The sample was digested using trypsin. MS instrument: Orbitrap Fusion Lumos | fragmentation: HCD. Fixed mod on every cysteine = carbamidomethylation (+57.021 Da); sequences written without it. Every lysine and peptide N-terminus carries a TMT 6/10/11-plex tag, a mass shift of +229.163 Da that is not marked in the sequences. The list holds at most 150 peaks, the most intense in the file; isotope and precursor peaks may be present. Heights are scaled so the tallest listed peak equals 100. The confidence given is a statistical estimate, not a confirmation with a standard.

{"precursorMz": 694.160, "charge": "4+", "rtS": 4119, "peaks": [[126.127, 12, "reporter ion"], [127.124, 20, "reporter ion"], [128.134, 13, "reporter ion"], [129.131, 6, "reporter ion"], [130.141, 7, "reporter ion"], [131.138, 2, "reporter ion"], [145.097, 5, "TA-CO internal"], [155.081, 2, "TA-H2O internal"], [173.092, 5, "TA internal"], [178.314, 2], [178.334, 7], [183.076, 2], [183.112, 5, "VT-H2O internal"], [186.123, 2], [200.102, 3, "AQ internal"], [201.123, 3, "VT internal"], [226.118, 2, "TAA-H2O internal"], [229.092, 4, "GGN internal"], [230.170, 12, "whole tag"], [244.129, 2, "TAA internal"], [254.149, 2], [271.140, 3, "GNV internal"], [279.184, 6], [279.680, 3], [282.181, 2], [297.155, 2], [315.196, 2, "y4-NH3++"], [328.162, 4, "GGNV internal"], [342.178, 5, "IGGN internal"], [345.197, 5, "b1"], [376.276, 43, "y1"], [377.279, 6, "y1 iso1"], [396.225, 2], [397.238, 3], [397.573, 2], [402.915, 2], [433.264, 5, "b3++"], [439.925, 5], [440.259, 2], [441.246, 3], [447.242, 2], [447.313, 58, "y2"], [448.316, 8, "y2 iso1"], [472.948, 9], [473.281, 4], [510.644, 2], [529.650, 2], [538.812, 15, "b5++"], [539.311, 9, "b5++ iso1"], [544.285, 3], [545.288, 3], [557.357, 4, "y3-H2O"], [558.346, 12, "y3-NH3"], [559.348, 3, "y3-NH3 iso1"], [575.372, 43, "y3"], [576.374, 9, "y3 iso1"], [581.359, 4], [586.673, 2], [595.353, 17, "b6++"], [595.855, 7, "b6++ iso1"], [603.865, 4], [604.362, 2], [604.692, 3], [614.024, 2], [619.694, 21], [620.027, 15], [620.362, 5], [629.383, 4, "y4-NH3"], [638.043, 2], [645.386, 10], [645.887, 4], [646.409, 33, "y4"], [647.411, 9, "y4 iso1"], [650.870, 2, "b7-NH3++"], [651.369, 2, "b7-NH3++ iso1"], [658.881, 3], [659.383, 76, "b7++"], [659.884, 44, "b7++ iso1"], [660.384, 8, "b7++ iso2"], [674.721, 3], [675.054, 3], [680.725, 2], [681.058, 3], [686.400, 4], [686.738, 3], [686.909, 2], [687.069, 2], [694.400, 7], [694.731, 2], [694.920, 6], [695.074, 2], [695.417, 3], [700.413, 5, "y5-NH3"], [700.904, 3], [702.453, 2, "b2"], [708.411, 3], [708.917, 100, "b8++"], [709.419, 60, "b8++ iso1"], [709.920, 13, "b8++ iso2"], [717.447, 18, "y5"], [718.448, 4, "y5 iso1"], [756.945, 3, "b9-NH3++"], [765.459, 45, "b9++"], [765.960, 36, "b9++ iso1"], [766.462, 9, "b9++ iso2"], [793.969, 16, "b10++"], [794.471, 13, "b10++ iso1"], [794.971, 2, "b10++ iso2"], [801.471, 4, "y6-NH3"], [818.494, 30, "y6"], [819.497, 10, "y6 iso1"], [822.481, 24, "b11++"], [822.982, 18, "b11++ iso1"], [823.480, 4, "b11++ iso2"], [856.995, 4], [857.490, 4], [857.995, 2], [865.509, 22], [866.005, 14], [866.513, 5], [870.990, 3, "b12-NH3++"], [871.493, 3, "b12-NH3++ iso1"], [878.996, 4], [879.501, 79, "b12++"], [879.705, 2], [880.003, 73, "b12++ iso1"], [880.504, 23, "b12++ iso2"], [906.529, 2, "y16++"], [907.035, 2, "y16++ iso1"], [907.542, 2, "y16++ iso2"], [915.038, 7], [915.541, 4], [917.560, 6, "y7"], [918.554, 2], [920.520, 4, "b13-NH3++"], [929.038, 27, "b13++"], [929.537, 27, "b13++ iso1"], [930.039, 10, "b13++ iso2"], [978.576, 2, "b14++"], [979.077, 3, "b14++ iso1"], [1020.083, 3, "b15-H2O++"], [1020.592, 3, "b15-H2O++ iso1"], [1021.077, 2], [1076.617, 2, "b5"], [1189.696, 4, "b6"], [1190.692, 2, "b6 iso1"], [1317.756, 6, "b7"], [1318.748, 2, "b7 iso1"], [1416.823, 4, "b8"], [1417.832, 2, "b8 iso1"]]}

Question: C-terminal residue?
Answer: Lysine [K].

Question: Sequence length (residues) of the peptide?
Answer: The peptide is 20 residues long.

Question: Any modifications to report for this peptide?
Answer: No, none to report.

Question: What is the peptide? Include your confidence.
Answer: DKYPNLQVIGGNVVTAAQAK
Chance of being right: 99%

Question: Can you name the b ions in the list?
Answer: b1, b2, b3, b5, b6, b7, b8, b9, b10, b11, b12, b13 and b14.

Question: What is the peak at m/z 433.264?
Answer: m/z 433.264 represents b3++, namely the first 3 residues (DKY), charge 2+.